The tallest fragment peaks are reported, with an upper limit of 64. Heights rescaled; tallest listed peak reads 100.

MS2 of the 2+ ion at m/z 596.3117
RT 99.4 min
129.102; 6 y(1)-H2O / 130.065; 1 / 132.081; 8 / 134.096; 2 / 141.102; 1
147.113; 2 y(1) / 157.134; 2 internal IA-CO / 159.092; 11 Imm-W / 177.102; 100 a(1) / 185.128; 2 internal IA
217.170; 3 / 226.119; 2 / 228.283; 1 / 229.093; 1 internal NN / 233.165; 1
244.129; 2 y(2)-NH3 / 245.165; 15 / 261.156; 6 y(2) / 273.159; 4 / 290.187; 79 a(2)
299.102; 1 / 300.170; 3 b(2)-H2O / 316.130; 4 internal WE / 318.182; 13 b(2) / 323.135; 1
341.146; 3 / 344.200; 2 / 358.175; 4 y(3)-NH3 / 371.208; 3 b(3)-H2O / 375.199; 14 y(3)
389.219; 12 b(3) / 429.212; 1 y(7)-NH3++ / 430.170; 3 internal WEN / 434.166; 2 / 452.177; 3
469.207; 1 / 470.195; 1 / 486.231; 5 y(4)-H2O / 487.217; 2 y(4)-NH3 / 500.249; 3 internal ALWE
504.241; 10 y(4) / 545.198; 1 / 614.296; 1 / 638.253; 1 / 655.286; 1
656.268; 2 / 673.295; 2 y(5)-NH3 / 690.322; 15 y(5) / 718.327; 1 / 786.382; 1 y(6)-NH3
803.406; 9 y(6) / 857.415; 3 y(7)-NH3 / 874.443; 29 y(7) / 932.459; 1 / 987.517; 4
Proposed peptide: [Carbamidomethyl]-FIALWENNK
Match probability: 70%
Other candidates: none in contention
Precursor neutral mass: 1190.609 Da

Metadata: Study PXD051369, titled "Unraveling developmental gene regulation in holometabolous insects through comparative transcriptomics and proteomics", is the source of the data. Species sampled: Bombyx mori. Sample details: material: whole animal; time: egg, freshly laid (white); stage: egg. Peptides were produced with trypsin as the protease. Instrument = Orbitrap Exploris 480; fragmentation = HCD.